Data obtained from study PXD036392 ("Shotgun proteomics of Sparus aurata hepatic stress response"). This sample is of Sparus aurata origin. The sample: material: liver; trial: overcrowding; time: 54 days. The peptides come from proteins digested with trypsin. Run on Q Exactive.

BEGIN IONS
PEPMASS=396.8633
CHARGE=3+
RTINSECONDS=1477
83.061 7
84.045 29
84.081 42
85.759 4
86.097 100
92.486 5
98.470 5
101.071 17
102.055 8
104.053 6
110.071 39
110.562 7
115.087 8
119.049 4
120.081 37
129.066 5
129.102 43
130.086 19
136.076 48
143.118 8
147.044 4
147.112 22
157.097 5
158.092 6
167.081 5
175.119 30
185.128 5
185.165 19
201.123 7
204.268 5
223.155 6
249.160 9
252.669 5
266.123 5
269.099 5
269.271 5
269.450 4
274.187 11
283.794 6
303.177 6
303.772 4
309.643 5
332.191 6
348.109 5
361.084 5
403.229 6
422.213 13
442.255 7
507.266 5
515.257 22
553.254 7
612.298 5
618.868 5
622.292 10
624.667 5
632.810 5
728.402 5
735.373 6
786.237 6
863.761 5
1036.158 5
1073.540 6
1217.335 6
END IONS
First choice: TTNHLDGFQR
Probability: 99%
Mods: none; Formula: C50H77N17O17; Matched intensity: 37%; From protein: SAC1 like phosphatidylinositide phosphatase a (SACM1L, A0A671VH13); Position in protein: 282-291; Species: Sparus aurata; Observed mass: 1187.568 Da; Residues the ladder does not order: T1-H4, G7-F8
Peaks accounted for: [(175.119, "y1"), (303.177, "y2"), (507.266, "y4"), (622.292, "y5"), (735.373, "y6"), (158.092, "y1-NH3"), (84.045, "imm Q-NH3"), (86.097, "imm L/I"), (101.071, "imm Q"), (110.071, "imm H"), (120.081, "imm F")]